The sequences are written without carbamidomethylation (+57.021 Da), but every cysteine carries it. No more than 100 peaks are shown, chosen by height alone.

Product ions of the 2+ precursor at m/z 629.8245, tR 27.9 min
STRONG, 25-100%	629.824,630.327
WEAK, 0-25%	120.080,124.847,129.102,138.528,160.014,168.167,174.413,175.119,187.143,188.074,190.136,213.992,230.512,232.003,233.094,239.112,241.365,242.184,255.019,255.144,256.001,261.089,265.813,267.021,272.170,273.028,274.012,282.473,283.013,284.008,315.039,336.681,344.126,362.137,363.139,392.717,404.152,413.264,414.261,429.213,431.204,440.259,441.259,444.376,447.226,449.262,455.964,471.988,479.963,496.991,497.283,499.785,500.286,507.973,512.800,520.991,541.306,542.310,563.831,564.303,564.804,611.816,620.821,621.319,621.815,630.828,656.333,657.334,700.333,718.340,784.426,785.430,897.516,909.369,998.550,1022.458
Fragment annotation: y1 at 175.119; a2 at 233.094; internal-LK at 242.184; y2-17 at 255.144; b2 at 261.089; y2 at 272.170; b3-18 at 344.126; b3 at 362.137; b3+i at 363.139; y7(2+) at 392.717; y4 at 440.259; y4+i at 441.259; y8(2+) at 449.262; y9(2+) at 499.785; y9(2+)+i at 500.286; y5 at 541.306; y5+i at 542.310; y10(2+) at 564.303; y10(2+)+i at 564.804; precursor-18(2+) at 620.821; precursor-18(2+)+i at 621.319; precursor-18(2+)+2i at 621.815; precursor(2+) at 629.824; precursor(2+)+i at 630.327; precursor(2+)+2i at 630.828; y6 at 656.333; y6+i at 657.334; b6-18 at 700.333; b6 at 718.340; y7 at 784.426; y7+i at 785.430; y8 at 897.516; y9 at 998.550
Match: METLKN[Deamidated]TPAPR (99%)
Modifications: deamidation on N6
Error: -3.4 ppm
Backbone bonds with an ion: 9 of 10
Protein match: Sulfotransferase 1A2 (SULT1A2, P50226)
Neutral mass: 1257.634 Da
Order not shown by the fragments: P8-A9

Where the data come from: The sample analysed here came from Homo sapiens. MS2 fragmentation method: HCD.